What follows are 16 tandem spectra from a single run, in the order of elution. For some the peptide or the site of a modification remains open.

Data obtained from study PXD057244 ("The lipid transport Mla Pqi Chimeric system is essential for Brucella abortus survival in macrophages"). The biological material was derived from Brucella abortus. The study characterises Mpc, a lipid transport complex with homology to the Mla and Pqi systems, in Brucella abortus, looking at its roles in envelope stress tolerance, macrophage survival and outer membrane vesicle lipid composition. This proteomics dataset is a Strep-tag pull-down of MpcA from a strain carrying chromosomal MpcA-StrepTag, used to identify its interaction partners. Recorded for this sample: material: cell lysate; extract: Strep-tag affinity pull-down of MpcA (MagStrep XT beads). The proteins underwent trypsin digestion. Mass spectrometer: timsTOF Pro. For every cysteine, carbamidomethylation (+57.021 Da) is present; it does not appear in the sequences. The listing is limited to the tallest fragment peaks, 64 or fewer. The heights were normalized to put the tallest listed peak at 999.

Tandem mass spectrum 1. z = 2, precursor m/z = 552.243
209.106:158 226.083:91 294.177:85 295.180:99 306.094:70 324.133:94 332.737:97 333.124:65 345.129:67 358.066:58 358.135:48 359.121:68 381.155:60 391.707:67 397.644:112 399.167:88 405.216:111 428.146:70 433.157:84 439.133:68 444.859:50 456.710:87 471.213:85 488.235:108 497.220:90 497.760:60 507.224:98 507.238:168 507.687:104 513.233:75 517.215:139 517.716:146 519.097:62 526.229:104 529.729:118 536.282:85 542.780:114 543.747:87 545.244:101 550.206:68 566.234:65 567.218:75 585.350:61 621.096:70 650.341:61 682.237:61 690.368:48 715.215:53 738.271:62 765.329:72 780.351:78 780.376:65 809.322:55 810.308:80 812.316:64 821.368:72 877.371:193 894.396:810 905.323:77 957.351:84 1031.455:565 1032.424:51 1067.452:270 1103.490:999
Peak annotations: {"b(2)": 209.106, "y(2)": 294.177, "b(3)": 324.133, "y(3)-NH3": 405.216, "y(4)": 536.282, "b(6)": 682.237, "y(6)": 780.351, "b(7)": 810.308, "y(7)-H2O": 877.371, "b(8)": 957.351, "y(8)": 1032.424}
Possible sequences:
- AHDEN(+0.98)NQFK - low
- AHDENN(+0.98)QFK - very low
- AHDENNQFK at M+1 - very low

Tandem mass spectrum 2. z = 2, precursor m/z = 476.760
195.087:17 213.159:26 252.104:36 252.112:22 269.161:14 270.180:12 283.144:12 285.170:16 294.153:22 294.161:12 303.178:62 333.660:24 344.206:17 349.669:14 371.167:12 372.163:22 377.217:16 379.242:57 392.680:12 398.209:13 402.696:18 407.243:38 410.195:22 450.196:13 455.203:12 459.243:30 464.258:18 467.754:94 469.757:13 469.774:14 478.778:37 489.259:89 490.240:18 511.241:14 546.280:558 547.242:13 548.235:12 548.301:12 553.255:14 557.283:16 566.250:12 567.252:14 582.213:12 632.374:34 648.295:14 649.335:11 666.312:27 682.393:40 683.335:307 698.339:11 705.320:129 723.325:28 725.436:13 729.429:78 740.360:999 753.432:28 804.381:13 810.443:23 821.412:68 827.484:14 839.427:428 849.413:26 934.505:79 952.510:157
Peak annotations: {"internal GH": 195.087, "b(2)": 213.159, "internal GHG": 252.112, "b(3)": 270.180, "y(2)": 303.178, "y(5)-NH3²⁺": 333.660, "b(4)": 407.243, "b(5)": 464.258, "prec-H2O²⁺": 467.754, "y(3)": 489.259, "y(4)": 546.280, "y(5)-NH3": 666.312, "y(5)": 683.335, "y(6)-NH3": 723.325, "y(6)": 740.360, "y(7)": 839.427, "prec": 952.510}
Possible sequences:
- LVGHGWQR - very high

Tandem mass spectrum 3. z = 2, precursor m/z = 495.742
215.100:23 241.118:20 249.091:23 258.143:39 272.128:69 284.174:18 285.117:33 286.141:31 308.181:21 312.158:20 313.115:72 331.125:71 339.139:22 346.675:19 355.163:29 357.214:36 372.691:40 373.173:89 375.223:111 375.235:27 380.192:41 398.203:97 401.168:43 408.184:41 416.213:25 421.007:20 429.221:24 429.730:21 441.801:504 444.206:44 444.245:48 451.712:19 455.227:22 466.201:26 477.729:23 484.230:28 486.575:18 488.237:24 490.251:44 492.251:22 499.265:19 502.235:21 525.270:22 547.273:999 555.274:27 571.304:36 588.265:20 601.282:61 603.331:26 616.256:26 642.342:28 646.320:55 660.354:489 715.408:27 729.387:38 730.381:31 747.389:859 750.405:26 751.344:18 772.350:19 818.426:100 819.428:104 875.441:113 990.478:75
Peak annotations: {"internal DV": 215.100, "y(2)-H2O": 258.143, "internal LGD": 286.141, "b(4)-H2O": 313.115, "b(4)": 331.125, "y(3)-H2O": 357.214, "internal SLGD": 373.173, "y(3)": 375.223, "internal GDVE": 401.168, "a(5)": 416.213, "y(9)-H2O²⁺": 429.221, "b(5)": 444.206, "y(4)": 490.251, "y(5)": 547.273, "a(7)": 588.265, "b(7)": 616.256, "y(6)-H2O": 642.342, "y(6)": 660.354, "y(7)-H2O": 729.387, "y(7)": 747.389, "y(8)": 818.426, "y(8)+i": 819.428, "y(9)": 875.441, "prec": 990.478}
Possible sequences:
- N(+0.98)GASLGDVEK - very high

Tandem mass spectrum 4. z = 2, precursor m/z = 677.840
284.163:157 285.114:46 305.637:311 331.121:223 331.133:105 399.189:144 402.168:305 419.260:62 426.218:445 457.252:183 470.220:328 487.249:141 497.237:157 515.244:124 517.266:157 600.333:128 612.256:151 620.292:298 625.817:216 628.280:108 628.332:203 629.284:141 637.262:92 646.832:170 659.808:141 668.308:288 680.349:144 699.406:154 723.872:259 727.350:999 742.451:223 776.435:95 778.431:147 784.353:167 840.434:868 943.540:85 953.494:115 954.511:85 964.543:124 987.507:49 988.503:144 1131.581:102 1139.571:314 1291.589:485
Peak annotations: {"b(4)": 331.121, "b(5)": 402.168, "y(4)": 426.218, "a(6)": 487.249, "b(6)-H2O": 497.237, "b(6)": 515.244, "a(7)": 600.333, "y(13)-NH3²⁺": 625.817, "y(6)": 628.280, "b(7)": 628.332, "y(7)": 727.350, "y(8)": 840.434, "y(11)": 1139.571}
Possible sequences:
- SGADAIIVSN(+0.98)HGGR - very high

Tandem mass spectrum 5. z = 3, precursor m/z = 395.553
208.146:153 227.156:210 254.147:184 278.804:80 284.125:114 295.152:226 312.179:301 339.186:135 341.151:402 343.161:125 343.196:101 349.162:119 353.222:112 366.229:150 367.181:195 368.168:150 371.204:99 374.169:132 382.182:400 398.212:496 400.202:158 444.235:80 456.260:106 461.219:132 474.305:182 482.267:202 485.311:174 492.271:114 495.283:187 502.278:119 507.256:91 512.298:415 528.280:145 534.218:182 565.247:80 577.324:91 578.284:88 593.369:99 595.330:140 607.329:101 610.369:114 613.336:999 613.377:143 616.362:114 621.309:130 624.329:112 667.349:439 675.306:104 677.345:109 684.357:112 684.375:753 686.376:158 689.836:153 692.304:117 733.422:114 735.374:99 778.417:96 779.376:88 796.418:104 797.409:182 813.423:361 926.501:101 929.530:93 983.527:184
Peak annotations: {"y(2)-NH3": 295.152, "y(2)": 312.179, "b(4)-H2O": 353.222, "y(3)-NH3": 382.182, "y(7)-H2O²⁺": 398.212, "b(5)-H2O": 482.267, "y(9)²⁺": 492.271, "y(4)": 512.298, "y(5)-H2O": 595.330, "y(5)": 613.336, "y(6)-NH3": 667.349, "y(6)": 684.375, "y(7)": 813.423, "y(8)": 926.501, "y(9)": 983.527}
Possible sequences:
- VTGLEATLSHR at M+1 - very high

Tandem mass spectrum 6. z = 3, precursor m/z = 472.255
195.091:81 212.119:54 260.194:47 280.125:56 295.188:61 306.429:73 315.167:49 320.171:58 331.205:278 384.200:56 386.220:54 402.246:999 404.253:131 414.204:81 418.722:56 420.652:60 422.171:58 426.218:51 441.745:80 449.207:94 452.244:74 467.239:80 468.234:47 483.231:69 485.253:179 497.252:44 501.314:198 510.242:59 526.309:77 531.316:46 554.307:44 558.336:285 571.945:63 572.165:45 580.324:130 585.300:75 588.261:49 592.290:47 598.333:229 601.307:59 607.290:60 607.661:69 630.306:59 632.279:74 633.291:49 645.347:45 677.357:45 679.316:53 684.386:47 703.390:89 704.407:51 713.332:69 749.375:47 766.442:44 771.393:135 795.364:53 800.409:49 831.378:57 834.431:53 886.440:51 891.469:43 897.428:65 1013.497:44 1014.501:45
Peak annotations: {"internal SGVA": 315.167, "y(3)": 331.205, "b(3)": 384.200, "y(4)": 402.246, "b(9)-NH3²⁺": 449.207, "b(4)-H2O": 467.239, "b(4)": 485.253, "y(5)": 501.314, "y(6)": 558.336, "b(5)-H2O": 580.324, "b(5)": 598.333, "y(8)-H2O": 684.386, "b(9)-NH3": 897.428, "b(10)": 1013.497, "b(10)+i": 1014.501}
Possible sequences:
- FVHTLN(+0.98)GSGVAVGR - high

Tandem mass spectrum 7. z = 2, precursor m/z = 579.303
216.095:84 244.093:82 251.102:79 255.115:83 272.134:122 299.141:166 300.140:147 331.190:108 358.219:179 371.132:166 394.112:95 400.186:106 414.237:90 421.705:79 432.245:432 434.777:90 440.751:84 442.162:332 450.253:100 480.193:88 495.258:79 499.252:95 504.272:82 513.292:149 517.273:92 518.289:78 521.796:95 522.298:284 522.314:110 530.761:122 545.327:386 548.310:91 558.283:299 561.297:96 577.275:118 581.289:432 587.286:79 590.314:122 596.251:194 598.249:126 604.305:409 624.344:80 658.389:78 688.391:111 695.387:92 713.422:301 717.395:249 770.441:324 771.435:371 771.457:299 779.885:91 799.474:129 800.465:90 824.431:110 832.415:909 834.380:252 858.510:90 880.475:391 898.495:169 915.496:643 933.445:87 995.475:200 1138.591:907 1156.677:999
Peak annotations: {"b(3)-NH3": 371.132, "y(4)-H2O": 414.237, "y(4)": 432.245, "y(5)": 545.327, "b(6)-NH3": 596.251, "y(7)": 713.422, "y(8)": 770.441, "y(9)": 898.495}
Possible sequences:
- QMQGPAIN(+0.98)GLK - moderate

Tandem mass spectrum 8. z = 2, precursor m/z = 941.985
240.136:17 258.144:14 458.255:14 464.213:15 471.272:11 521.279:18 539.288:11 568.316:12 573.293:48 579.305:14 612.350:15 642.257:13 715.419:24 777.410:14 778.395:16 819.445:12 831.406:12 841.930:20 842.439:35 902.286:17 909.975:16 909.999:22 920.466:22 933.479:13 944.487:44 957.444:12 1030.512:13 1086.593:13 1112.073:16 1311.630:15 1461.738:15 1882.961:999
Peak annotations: {"y(5)": 521.279, "b(5)": 573.293, "y(15)²⁺": 777.410, "y(8)": 819.445, "y(16)²⁺": 841.930, "y(16)²⁺+i": 842.439, "prec-NH3²⁺": 933.479, "prec": 1882.961}
Possible sequences:
- TVEKN(+0.98)GYTAVQLGVGM(+15.99)AK - high

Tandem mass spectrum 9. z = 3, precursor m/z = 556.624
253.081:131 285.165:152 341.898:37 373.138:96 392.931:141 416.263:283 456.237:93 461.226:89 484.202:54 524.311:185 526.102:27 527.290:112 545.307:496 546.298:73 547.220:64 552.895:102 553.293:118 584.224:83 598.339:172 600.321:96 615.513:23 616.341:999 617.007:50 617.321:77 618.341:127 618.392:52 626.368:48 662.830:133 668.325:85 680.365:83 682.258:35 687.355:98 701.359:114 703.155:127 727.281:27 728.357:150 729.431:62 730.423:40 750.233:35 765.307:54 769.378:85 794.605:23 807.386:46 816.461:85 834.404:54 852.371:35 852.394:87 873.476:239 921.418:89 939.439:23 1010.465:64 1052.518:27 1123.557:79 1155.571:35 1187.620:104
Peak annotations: {"y(3)": 416.263, "y(4)-H2O": 527.290, "y(4)": 545.307, "y(5)-H2O": 598.339, "y(5)": 616.341, "y(12)²⁺": 662.830, "b(6)": 680.365, "y(13)²⁺": 728.357, "y(6)": 729.431, "y(14)-NH3²⁺": 769.378, "y(7)": 816.461, "b(8)-H2O": 834.404, "b(8)": 852.394, "y(8)": 873.476, "b(9)-H2O": 921.418, "b(9)": 939.439, "b(10)": 1052.518, "b(11)": 1123.557, "y(11)": 1187.620}
Possible sequences:
- IVMHAQN(+0.98)GSLAEQLR - very high

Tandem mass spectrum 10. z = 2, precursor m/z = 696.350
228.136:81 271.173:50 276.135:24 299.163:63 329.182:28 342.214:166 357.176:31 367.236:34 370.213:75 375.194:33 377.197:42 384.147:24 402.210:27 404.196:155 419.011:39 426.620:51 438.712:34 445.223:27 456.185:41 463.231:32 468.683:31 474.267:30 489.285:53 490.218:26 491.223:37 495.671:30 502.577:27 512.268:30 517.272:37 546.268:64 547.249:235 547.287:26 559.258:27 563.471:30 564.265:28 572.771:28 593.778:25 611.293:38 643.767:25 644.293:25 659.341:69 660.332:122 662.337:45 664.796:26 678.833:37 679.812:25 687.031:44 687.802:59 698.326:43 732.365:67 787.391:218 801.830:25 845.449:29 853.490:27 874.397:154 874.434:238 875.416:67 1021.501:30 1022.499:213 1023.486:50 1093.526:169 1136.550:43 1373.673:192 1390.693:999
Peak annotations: {"b(3)": 228.136, "internal SQI": 329.182, "a(5)": 342.214, "internal IGN(+0.98)A": 357.176, "b(5)": 370.213, "y(3)": 375.194, "y(4)": 490.218, "b(6)": 517.272, "y(5)": 547.249, "y(12)²⁺": 611.293, "y(6)": 660.332, "b(8)": 732.365, "b(9)": 845.449, "y(8)": 875.416, "y(9)": 1022.499, "y(10)": 1093.526}
Possible sequences:
- IGGAAFSQIGN(+0.98)AER - very high

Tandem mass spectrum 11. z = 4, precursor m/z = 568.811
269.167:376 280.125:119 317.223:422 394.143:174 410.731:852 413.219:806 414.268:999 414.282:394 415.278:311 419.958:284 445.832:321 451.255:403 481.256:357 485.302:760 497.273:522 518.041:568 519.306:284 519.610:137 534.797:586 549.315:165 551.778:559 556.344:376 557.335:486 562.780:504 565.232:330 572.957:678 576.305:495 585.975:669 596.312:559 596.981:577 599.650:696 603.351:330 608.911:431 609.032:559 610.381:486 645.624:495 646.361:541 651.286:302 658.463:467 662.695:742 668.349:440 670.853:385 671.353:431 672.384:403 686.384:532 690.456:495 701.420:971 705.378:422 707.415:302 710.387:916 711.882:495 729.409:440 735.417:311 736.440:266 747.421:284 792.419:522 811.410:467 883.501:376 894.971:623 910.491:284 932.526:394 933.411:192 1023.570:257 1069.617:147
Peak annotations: {"y(3)": 317.223, "y(4)": 414.268, "internal PVHF": 481.256, "y(5)": 485.302, "y(18)⁴⁺": 497.273, "b(10)²⁺": 534.797, "y(6)": 556.344, "b(16)³⁺": 596.312, "y(18)³⁺": 662.695, "y(7)-NH3": 668.349, "y(12)²⁺": 670.853, "b(19)³⁺": 671.353, "b(12)²⁺": 672.384, "y(13)-NH3²⁺": 711.882, "b(13)²⁺": 729.409, "b(7)": 735.417}
Possible sequences:
- SVVHVNVPVHFKNEEAAPGIK at M+1 - very high

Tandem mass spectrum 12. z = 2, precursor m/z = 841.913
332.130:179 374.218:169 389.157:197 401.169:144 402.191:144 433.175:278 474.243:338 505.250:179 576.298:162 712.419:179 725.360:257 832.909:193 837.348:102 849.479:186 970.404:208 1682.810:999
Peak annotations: {"internal MAE": 332.130, "y(3)": 374.218, "b(4)": 433.175, "y(8)-NH3²⁺": 474.243, "y(6)": 712.419, "y(12)²⁺": 725.360, "prec-NH3²⁺": 832.909, "y(7)": 849.479, "b(8)": 970.404}
Possible sequences:
- TMAEVWDHPQLQAR at M+1 - high

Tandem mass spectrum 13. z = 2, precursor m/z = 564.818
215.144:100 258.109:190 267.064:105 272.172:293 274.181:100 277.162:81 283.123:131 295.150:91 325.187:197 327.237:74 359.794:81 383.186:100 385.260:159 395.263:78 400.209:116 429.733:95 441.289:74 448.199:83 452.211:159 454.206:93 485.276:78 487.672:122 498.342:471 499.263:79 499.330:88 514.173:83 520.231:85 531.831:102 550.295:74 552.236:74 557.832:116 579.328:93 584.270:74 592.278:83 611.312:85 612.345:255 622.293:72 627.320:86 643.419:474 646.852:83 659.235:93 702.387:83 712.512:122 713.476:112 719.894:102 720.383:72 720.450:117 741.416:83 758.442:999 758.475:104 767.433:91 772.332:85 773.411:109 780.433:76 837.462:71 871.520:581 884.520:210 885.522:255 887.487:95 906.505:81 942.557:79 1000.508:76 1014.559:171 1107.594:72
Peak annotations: {"b(3)": 258.109, "y(6)": 643.419, "y(7)-NH3": 741.416, "y(7)": 758.442, "y(8)": 871.520, "y(9)": 942.557}
Possible sequences:
- ADAIN(+0.98)GINLVK - moderate

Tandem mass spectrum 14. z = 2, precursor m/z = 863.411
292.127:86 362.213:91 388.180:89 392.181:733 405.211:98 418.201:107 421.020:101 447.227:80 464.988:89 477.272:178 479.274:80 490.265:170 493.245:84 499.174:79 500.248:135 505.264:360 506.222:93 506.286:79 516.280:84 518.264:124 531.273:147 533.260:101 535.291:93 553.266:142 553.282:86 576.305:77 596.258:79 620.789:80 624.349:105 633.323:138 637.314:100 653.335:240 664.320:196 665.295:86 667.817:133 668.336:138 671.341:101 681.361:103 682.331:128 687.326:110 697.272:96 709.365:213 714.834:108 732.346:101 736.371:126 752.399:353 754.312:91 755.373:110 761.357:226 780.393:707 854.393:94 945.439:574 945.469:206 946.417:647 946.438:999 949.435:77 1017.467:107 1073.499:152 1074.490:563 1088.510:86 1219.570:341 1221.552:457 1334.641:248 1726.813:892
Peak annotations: {"b(3)": 392.181, "internal ELFG": 447.227, "a(4)": 477.272, "b(4)": 505.264, "y(5)": 533.260, "y(13)²⁺": 667.817, "a(6)": 681.361, "b(6)": 709.365, "y(14)²⁺": 732.346, "a(7)": 752.399, "b(7)": 780.393, "prec-H2O²⁺": 854.393, "y(9)": 946.417, "y(10)": 1017.467, "y(11)": 1074.490, "y(12)": 1221.552, "y(13)": 1334.641}
Possible sequences:
- YVELFGAPSDNN(+0.98)AATR - low
- YVELFGAPSDN(+0.98)NAATR - very low
The fragments leave the site open.

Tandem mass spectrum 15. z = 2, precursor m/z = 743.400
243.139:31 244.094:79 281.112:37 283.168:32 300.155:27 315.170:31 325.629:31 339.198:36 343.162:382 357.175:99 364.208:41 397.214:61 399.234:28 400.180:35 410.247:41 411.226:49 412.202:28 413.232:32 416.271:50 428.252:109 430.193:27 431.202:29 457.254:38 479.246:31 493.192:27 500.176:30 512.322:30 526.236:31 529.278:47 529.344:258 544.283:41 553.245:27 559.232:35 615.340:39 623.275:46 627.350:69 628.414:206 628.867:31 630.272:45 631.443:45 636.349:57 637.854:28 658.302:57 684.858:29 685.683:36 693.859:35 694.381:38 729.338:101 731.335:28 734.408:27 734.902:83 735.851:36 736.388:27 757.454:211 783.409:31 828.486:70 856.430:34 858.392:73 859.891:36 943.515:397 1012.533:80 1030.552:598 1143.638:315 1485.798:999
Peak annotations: {"internal N(+0.98)Q": 244.094, "internal AEV": 300.155, "a(3)": 315.170, "b(3)": 343.162, "internal N(+0.98)QL": 357.175, "y(3)-NH3": 399.234, "y(4)-NH3": 512.322, "y(4)": 529.344, "y(11)-H2O²⁺": 627.350, "y(5)": 628.414, "y(11)²⁺": 636.349, "b(6)": 658.302, "y(12)-H2O²⁺": 684.858, "y(12)²⁺": 693.859, "b(7)": 729.338, "y(6)": 757.454, "y(7)": 828.486, "b(8)": 858.392, "y(8)": 943.515, "y(9)-H2O": 1012.533, "y(9)": 1030.552, "y(10)": 1143.638}
Possible sequences:
- VN(+0.98)QLSDAEVLQIR - high

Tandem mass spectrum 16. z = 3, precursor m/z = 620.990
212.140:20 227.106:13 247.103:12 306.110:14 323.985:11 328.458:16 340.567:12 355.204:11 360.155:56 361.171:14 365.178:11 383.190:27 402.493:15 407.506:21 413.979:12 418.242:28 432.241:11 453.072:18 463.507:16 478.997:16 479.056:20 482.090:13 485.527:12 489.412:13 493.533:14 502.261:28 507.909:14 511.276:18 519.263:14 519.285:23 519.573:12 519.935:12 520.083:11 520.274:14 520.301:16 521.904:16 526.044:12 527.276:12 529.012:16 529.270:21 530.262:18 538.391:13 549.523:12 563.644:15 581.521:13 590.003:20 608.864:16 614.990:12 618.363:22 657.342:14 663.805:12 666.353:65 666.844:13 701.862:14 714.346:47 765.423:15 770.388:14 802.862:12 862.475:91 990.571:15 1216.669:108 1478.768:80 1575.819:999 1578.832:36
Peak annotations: {"internal PFD": 360.155, "b(4)-H2O": 365.178, "b(4)": 383.190, "y(4)": 418.242, "y(5)-NH3": 502.261, "y(5)": 519.285, "b(5)": 530.262, "prec-H2O³⁺": 614.990, "y(6)": 618.363, "y(12)-H2O²⁺": 657.342, "y(12)²⁺": 666.353, "internal PFDPEK": 714.346, "y(7)": 765.423, "y(8)": 862.475, "y(9)": 990.571, "y(11)": 1216.669, "y(13)": 1478.768, "y(14)": 1575.819}
Possible sequences:
- N(+0.98)GIPFDPEKPFVTSGVR - high